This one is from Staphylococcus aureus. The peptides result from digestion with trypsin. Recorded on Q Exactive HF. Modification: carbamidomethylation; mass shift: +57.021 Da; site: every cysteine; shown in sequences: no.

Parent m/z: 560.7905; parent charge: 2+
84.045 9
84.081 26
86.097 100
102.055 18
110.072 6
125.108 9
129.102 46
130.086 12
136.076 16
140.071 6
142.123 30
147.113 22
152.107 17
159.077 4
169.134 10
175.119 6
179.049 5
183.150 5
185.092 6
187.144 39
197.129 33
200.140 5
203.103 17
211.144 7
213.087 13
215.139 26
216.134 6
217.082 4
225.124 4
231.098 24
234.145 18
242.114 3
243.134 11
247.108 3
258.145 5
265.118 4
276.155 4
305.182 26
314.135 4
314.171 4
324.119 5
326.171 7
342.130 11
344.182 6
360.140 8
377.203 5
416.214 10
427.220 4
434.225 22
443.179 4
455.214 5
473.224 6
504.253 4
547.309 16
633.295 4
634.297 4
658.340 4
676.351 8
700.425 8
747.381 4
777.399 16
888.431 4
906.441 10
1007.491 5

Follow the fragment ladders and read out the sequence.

Neutral precursor mass: 1119.566 Da, from m/z 560.7905 at charge 2+.

y series, read from the C-terminus, beginning at water plus a proton (19.018):
y1 147.113: +128.095 = K
y2 234.145: +87.032 = S
y3 305.182: +71.037 = A
y4 434.225: +129.043 = E
y5 547.309: +113.084 = L/I
y6 676.351: +129.042 = E
y7 777.399: +101.048 = T
y8 906.441: +129.042 = E
y9 1007.491: +101.050 = T
Taking the last y ion from MH+ leaves 113.08 = L/I

b series read N-terminus first; origin at a proton (1.007):
b2 215.139: +214.132 = a gap consistent with L/I + T
b3 344.182: +129.043 = E

Sequence matched: LTETEIEASK (theoretical mass 1119.566 Da). Note that the steps do not separate L from I.

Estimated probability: 99%
Ions assigned: 147.113 -> y_1 +K, 234.145 -> y_2 +S, 305.182 -> y_3 +A, 434.225 -> y_4 +E, 547.309 -> y_5 +I, 676.351 -> y_6 +E, 777.399 -> y_7 +T, 906.441 -> y_8 +E, 1007.491 -> y_9 +T, 504.253 -> y_9++, 215.139 -> b_2 +LT, 344.182 -> b_3 +E, 129.102 -> y_1-H2O, 130.086 -> y_1-NH3, 216.134 -> y_2-H2O, 416.214 -> y_4-H2O, 658.340 -> y_6-H2O, 888.431 -> y_8-H2O, 197.129 -> b_2-H2O, 326.171 -> b_3-H2O, 427.220 -> b_4-H2O, 187.144 -> a_2, 159.077 -> internal AS, 203.103 -> internal TE-CO, 213.087 -> internal TE-H2O, 225.124 -> internal EI-H2O, 231.098 -> internal TE, 243.134 -> internal EI, 314.171 -> internal IEA, 342.130 -> internal ETE-H2O, 360.140 -> internal ETE, 473.224 -> internal ETEI, 84.045 -> imm E-H2O, 84.081 -> imm K-NH3, 86.097 -> imm L/I, 102.055 -> imm E